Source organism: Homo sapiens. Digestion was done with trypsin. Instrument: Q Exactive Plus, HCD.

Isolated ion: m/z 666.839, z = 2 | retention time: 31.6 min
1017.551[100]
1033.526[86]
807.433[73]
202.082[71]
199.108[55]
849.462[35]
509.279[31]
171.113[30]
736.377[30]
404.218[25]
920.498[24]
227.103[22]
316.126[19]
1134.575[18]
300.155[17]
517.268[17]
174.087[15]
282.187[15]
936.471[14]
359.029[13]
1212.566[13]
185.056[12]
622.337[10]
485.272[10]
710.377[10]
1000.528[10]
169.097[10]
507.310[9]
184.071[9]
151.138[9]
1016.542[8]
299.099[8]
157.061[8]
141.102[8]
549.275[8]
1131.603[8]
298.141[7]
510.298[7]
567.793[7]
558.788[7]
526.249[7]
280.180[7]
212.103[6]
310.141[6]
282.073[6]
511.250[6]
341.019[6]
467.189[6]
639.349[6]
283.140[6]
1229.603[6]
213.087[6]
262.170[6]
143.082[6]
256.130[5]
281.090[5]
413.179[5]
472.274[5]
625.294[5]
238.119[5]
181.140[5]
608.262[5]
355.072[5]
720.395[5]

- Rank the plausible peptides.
  NSNPALNDNLEK[Label:2H(4)] [confident]

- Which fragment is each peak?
  141.102: int. PA-CO; 151.138: y1; 169.097: int. PA; 174.087: a2; 184.071: b2-H2O; 185.056: b2-NH3; 202.082: b2; 212.103: int. NP; 262.170: y2-H2O; 280.180: y2; 283.140: int. NPA; 299.099: b3-NH3; 316.126: b3; 413.179: b4; 467.189: b5-NH3; 507.310: y4; 509.279: y9²⁺; 511.250: int. PALND; 622.337: y5; 625.294: int. PALNDN; 736.377: y6; 849.462: y7; 920.498: y8; 1000.528: y9-NH3; 1017.551: y9; 1131.603: y10

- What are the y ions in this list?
  y1, y2, y4, y5, y6, y7, y8, y9 and y10.